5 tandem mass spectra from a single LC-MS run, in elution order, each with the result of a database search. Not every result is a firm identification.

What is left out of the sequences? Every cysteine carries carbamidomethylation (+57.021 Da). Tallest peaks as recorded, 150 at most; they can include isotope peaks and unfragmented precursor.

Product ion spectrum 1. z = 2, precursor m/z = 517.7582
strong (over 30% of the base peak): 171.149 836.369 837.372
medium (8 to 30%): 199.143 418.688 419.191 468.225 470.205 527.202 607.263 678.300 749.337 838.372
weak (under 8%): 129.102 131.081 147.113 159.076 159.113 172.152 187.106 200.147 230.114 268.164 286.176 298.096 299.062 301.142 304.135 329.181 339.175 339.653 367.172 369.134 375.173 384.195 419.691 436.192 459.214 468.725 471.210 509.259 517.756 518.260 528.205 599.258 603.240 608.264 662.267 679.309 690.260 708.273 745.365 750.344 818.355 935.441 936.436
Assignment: VVSAAHCYK
Chance of being right: 99%
Alternative assignments: nothing close
Peak labels: 129.102 is y1-H2O, 131.081 is internal SA-CO, 147.113 is y1, 159.076 is internal SA, 159.113 is internal VS-CO, 171.149 is a2, 172.152 is a2 13C, 187.106 is internal VS, 199.143 is b2, 200.147 is b2 13C, 230.114 is internal SAA, 268.164 is b3-H2O, 286.176 is b3, 298.096 is internal HC, 304.135 is y4^2, 329.181 is internal VSAA, 339.653 is y5^2, 367.172 is internal SAAH, 369.134 is internal AHC, 375.173 is y6^2, 418.688 is y7^2, 419.191 is y7^2 13C, 419.691 is y7^2 13C2, 459.214 is y8-H2O^2, 468.225 is y8^2, 468.725 is y8^2 13C, 470.205 is y3, 471.210 is y3 13C, 517.756 is precursor^2, 518.260 is precursor^2 13C, 607.263 is y4, 608.264 is y4 13C, 678.300 is y5, 679.309 is y5 13C, 749.337 is y6, 750.344 is y6 13C, 818.355 is y7-H2O, 836.369 is y7, 837.372 is y7 13C, 838.372 is y7 13C2, 935.441 is y8

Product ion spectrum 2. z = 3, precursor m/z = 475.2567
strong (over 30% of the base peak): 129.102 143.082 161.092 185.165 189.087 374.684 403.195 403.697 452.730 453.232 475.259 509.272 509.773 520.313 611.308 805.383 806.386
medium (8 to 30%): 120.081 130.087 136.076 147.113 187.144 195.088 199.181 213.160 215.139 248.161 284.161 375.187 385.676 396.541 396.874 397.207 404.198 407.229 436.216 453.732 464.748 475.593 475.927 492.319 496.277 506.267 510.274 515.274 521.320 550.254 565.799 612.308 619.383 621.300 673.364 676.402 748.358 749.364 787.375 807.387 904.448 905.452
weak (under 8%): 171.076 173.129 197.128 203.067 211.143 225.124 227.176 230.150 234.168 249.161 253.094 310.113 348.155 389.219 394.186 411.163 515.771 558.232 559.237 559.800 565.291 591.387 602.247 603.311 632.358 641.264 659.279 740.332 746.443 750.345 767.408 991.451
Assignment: DFVLQDSVIIM(+15.99)K
Chance of being right: 30%
Alternative assignments: nothing close
Peak labels: 120.081 is imm F, 129.102 is y1-H2O, 130.087 is y1-NH3, 147.113 is y1, 230.150 is y2-CH4SO, 389.219 is y3-H2O, 407.229 is y3, 520.313 is y4, 521.320 is y4 13C, 603.311 is b5, 619.383 is y5, 787.375 is b7-H2O, 805.383 is b7, 806.386 is b7 13C, 807.387 is b7 13C2, 904.448 is b8, 905.452 is b8 13C

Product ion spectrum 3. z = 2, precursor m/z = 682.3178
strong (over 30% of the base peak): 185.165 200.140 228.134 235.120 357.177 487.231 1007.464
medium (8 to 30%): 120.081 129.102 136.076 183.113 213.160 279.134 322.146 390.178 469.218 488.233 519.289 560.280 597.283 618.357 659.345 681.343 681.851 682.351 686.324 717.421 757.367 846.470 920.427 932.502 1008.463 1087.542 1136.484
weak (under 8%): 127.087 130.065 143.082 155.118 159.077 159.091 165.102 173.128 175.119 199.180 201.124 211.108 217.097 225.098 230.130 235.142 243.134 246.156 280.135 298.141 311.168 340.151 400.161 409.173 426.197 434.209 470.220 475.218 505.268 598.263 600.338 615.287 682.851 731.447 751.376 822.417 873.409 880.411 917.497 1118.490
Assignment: NLESYAAQPHSF
Chance of being right: 99%
Alternative assignments: nothing close
Peak labels: 120.081 is imm F, 136.076 is imm Y, 143.082 is internal AA, 200.140 is a2, 211.108 is b2-NH3, 225.098 is internal HS, 228.134 is b2, 235.120 is internal PH, 243.134 is internal LE, 340.151 is b3-NH3, 357.177 is b3, 390.178 is y3, 426.197 is b4-H2O, 469.218 is y4-H2O, 470.220 is y4-H2O 13C, 487.231 is y4, 488.233 is y4 13C, 597.283 is y5-H2O, 598.263 is y5-NH3, 615.287 is y5, 686.324 is y6, 757.367 is y7, 920.427 is y8, 1007.464 is y9, 1008.463 is y9 13C, 1118.490 is y10-H2O

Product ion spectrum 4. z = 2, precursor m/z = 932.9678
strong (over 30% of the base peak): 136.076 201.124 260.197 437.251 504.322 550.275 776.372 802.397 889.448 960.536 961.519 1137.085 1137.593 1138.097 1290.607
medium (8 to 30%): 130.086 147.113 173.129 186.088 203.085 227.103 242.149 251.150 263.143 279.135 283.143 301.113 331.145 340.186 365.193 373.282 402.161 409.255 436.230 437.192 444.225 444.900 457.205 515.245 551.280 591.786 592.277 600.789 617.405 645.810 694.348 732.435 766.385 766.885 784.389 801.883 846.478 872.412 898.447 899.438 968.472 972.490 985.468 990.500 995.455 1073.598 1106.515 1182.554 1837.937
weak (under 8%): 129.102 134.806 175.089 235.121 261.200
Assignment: IHNANPELTDGQIQAML
Chance of being right: 99%
Alternative assignments: nothing close
Peak labels: 251.150 is b2, 263.143 is y2, 301.113 is internal DGQ, 331.145 is internal QAM, 340.186 is internal PEL, 365.193 is b3, 402.161 is internal TDGQ, 436.230 is b4, 437.192 is internal HNAN, 444.225 is y4-H2O, 550.275 is b5, 551.280 is b5 13C, 645.810 is b12^2, 766.385 is b14^2, 766.885 is b14^2 13C, 776.372 is b7, 801.883 is b15^2, 872.412 is b8-NH3, 889.448 is b8, 972.490 is b9-H2O, 990.500 is b9, 1290.607 is b12

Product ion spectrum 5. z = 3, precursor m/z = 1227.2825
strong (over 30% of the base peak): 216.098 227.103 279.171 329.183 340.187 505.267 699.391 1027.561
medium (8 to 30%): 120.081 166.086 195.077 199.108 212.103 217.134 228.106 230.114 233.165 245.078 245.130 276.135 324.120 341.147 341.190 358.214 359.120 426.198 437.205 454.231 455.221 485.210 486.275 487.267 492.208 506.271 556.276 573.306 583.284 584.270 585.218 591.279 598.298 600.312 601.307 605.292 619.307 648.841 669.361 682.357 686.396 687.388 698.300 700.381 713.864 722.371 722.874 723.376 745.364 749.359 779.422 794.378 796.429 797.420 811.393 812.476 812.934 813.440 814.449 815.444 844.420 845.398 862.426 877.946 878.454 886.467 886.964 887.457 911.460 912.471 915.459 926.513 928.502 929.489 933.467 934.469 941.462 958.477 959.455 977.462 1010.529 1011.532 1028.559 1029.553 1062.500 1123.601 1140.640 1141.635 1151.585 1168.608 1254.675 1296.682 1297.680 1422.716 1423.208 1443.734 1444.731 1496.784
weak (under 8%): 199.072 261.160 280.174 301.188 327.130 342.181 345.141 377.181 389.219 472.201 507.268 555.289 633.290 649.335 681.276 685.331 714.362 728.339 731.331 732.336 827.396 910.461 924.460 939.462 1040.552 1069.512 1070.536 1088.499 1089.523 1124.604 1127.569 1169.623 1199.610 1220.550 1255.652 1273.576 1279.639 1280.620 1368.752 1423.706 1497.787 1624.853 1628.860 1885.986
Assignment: TNIPFLQNVLNNQQFLAGTVDTQFIDENPELF
Chance of being right: 99%
Alternative assignments: nothing close
Peak labels: 120.081 is imm F, 166.086 is y1, 199.072 is b2-NH3, 212.103 is internal AGT-H2O, 216.098 is b2, 230.114 is internal AGT, 261.160 is y2-H2O, 279.171 is y2, 280.174 is y2 13C, 301.188 is a3, 327.130 is internal DTQ-H2O, 329.183 is b3, 340.187 is internal PEL, 341.147 is internal ENP, 341.190 is internal PEL 13C, 342.181 is internal QNV, 345.141 is internal DTQ, 358.214 is internal IPF, 359.120 is internal DEN, 377.181 is internal TQF, 389.219 is internal FLQ, 454.231 is internal NPEL, 485.210 is internal NNQQ, 486.275 is internal PFLQ, 492.208 is internal DTQF, 505.267 is y4, 506.271 is y4 13C, 555.289 is b5-H2O, 556.276 is b5-NH3, 573.306 is b5, 600.312 is internal PFLQN, 601.307 is y5-H2O, 619.307 is y5, 669.361 is b6-NH3, 686.396 is b6, 731.331 is y6-NH3, 796.429 is b7-H2O, 797.420 is b7-NH3, 814.449 is b7, 911.460 is b8-NH3, 912.471 is b8-NH3 13C, 928.502 is b8, 959.455 is y8-NH3, 1010.529 is b9-NH3, 1011.532 is b9-NH3 13C, 1027.561 is b9, 1028.559 is b9 13C, 1029.553 is b9 13C2, 1123.601 is b10-NH3, 1124.604 is b10-NH3 13C, 1140.640 is b10, 1141.635 is b10 13C, 1254.675 is b11, 1368.752 is b12, 1496.784 is b13, 1497.787 is b13 13C, 1624.853 is b14

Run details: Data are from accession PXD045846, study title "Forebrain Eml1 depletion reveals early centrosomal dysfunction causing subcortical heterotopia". The biological source of the sample is Mus musculus. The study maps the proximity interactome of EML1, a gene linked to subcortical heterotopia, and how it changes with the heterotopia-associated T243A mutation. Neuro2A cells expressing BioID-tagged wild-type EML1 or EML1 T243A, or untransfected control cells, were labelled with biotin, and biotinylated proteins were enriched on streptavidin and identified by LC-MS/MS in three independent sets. The protein sample was treated with trypsin for digestion. Fragmentation: HCD; instrument: Q Exactive.